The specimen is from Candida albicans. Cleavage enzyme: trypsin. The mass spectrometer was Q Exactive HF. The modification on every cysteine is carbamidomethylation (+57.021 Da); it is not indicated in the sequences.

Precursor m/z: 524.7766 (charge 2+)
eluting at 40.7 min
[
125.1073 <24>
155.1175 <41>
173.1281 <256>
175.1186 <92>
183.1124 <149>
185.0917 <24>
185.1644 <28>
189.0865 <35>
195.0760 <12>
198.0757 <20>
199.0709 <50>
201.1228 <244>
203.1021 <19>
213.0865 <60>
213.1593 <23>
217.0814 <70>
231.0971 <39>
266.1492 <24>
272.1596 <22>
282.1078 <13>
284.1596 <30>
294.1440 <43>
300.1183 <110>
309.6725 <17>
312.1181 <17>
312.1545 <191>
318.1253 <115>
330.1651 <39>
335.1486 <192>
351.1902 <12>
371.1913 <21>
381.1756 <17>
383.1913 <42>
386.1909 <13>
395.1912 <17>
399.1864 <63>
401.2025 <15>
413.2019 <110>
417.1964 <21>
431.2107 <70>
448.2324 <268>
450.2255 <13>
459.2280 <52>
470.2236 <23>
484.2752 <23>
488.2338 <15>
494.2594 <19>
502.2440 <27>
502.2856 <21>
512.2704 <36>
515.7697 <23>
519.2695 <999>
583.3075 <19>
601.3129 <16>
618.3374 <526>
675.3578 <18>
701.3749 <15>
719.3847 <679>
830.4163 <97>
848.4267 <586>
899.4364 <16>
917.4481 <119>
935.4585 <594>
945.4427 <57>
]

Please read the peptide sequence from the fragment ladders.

For precursor m/z 524.7766 and charge 2+: neutral mass 1047.539 Da.

The y ladder begins at 19.018 (water plus a proton) and is read from the C-terminus:
y1 175.1186: +156.1008 = R
y2 335.1486: +160.0300 = C(+57.02)
y3 448.2324: +113.0838 = L/I
y4 519.2695: +71.0371 = A
y5 618.3374: +99.0679 = V
y6 719.3847: +101.0473 = T
y7 848.4267: +129.0420 = E
y8 935.4585: +87.0318 = S
Delta mass, final y ion to intact peptide (MH+): 113.09 = L/I

From the N-terminus, the b series, with one proton (1.007) as its origin:
b2 201.1228: +200.1155 = a gap that fits L/I + S, or T + V (order open)
b3 330.1651: +129.0423 = E
b4 431.2107: +101.0456 = T
b6 601.3129: +170.1022 = a gap that fits A + V, or G + L/I (order open)
Difference between MH+ less water and the last b ion: 429.22 = an unassigned stretch

The matched sequence, LSETVAICR, has a theoretical mass of 1047.538 Da. The ladders do not distinguish L from I.

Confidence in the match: firm, 99%
What each peak is: 173.1281 -> a2, 175.1186 -> y1, 183.1124 -> b2-H2O, 189.0865 -> int(SE-CO), 199.0709 -> int(SE-H2O), 201.1228 -> b2, 203.1021 -> int(ET-CO), 213.0865 -> int(ET-H2O), 217.0814 -> int(SE), 231.0971 -> int(ET), 272.1596 -> int(TVA), 309.6725 -> y5(2+), 312.1545 -> b3-H2O, 318.1253 -> y2-NH3, 330.1651 -> b3, 335.1486 -> y2, 351.1902 -> y6-H2O(2+), 401.2025 -> int(ETVA), 413.2019 -> b4-H2O, 417.1964 -> int(SETV), 431.2107 -> b4, 448.2324 -> y3, 459.2280 -> y8-H2O(2+), 502.2440 -> y4-NH3, 512.2704 -> b5-H2O, 515.7697 -> parent-H2O(2+), 519.2695 -> y4, 583.3075 -> b6-H2O, 601.3129 -> b6, 618.3374 -> y5, 701.3749 -> y6-H2O, 719.3847 -> y6, 830.4163 -> y7-H2O, 848.4267 -> y7, 917.4481 -> y8-H2O, 935.4585 -> y8